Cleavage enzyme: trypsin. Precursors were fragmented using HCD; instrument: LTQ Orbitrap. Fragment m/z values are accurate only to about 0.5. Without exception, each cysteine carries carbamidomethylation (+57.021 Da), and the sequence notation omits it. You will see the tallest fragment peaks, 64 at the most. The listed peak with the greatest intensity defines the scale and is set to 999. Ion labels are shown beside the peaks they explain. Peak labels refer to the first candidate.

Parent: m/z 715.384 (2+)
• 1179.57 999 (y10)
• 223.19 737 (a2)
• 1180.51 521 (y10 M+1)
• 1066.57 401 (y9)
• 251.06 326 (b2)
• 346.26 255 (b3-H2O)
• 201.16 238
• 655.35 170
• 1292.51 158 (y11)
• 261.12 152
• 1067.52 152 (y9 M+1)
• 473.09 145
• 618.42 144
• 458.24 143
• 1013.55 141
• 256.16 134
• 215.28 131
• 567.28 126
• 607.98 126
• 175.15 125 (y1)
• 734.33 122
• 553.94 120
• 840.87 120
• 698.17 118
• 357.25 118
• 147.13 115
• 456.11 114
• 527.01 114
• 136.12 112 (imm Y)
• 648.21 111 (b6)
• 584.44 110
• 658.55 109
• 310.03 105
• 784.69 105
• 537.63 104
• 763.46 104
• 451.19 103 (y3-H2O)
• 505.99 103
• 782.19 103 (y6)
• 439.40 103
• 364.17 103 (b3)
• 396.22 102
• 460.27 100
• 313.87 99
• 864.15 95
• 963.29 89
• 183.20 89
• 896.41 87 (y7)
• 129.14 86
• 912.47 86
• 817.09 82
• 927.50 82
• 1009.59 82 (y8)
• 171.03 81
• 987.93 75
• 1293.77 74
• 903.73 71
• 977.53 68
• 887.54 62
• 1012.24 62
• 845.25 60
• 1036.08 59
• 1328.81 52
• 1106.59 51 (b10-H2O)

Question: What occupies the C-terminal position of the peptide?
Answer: R (arginine).

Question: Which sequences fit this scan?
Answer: HILGLNIAEYMR, probability 99%